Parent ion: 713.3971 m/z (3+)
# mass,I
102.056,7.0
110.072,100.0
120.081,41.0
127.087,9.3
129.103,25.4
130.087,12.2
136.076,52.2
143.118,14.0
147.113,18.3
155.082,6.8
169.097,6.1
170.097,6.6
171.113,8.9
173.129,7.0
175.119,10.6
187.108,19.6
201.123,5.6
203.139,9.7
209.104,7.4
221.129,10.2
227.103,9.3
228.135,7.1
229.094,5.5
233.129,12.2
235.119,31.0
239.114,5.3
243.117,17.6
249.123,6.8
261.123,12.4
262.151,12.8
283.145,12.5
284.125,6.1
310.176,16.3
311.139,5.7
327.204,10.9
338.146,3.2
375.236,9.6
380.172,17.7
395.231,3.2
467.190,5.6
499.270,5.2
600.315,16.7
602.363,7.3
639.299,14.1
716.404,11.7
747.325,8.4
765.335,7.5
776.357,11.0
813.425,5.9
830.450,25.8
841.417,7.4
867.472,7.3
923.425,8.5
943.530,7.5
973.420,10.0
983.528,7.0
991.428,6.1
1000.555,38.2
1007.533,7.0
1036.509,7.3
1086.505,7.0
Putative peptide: TFLHTPGLASLGLNNNLLSR, confident
Calculated mass: 2137.1644 Da
From protein: Insulin-like growth factor-binding protein complex acid labile subunit (IGFALS, A0A3Q2LBE4)
Protein's organism: Equus caballus
Labelled peaks: 110.07 immonium H, 120.08 immonium F, 127.09 internal-PG-CO, 143.12 internal-GL-CO, 155.08 internal-PG, 171.11 internal-GL, 173.13 internal-SL-CO, 175.12 y(1), 201.12 internal-SL, 221.13 a(2), 228.14 internal-LN, 229.09 internal-NN, 239.11 internal-HT, 249.12 b(2), 262.15 y(2), 375.24 y(3), 499.27 b(4), 600.32 b(5), 602.36 y(5), 716.40 y(6), 813.43 y(7)-NH3, 830.45 y(7), 867.47 b(8), 943.53 y(8), 983.53 y(9)-NH3, 1000.56 y(9), 1007.53 b(10)-H2O
Probable co-eluting peptide: HPYFYGPELLFHAEEYK (3+), giving 147.11 y(1), 235.12 b(2), 310.18 y(2), 639.30 y(5), 765.34 b(6), 776.36 y(6), 923.43 y(7), 991.43 b(8), 1036.51 y(8)

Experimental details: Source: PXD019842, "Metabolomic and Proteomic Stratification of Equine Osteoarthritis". The sample derives from Equus caballus. Experimental condition: material: synovial fluid; extract: ProteoMiner depleted. Proteins were cut into peptides with trypsin. For these measurements the instrument was Q Exactive.